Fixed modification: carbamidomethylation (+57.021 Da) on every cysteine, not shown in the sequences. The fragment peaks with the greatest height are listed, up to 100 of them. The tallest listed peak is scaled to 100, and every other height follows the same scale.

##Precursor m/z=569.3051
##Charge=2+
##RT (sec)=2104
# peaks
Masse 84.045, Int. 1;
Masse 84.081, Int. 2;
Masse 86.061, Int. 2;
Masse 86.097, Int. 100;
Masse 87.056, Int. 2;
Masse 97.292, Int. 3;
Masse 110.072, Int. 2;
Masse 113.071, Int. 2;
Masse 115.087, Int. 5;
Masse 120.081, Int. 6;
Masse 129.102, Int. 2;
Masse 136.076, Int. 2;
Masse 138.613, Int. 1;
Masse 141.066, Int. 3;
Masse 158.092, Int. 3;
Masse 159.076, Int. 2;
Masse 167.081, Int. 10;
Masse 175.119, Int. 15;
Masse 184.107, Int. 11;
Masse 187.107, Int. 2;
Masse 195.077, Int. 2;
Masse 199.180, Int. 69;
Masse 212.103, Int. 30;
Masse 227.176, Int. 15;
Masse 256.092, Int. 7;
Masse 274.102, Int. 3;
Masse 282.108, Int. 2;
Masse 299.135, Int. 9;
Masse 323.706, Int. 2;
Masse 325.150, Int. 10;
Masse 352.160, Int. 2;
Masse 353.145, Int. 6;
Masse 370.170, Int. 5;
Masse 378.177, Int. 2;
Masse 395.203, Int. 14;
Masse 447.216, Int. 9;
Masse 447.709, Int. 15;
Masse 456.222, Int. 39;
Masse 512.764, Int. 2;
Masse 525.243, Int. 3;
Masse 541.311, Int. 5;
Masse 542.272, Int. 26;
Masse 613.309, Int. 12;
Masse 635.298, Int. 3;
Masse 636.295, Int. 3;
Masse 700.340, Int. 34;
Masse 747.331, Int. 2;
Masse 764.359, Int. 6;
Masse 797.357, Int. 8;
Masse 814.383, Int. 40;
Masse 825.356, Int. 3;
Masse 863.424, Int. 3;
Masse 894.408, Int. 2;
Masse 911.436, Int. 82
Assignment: ILPNSAFGYR, almost certain, 99%
Mods: none; Formula: C53H80N14O14; Precursor error: -1.9 ppm; Protein's organism: Caulobacter vibrioides; Measured neutral mass: 1136.596 Da
Annotated peaks:
immonium L/I 86.10
immonium N 87.06
immonium F 120.08
immonium Y 136.08
SA-H2O internal 141.07
y1-NH3 158.09
SA internal 159.08
y1 175.12
PN-CO internal 184.11
a2 199.18
PN internal 212.10
b2 227.18
PNS internal 299.14
PNSA internal 370.17
y3-NH3 378.18
y3 395.20
y8-H2O^2 447.22
y8-NH3^2 447.71
y8^2 456.22
y9^2 512.76
y4-NH3 525.24
y4 542.27
y5 613.31
y6 700.34
y7-NH3 797.36
y7 814.38
y8-NH3 894.41
y8 911.44

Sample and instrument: The sample material stems from Caulobacter vibrioides. Conditions of this sample: strain: NA1000 derivative; material: cells; extract: anti-FLAG co-immunoprecipitation after formaldehyde crosslinking. Enzyme used for proteolysis: trypsin. Instrument = Q Exactive Plus; fragmentation = HCD.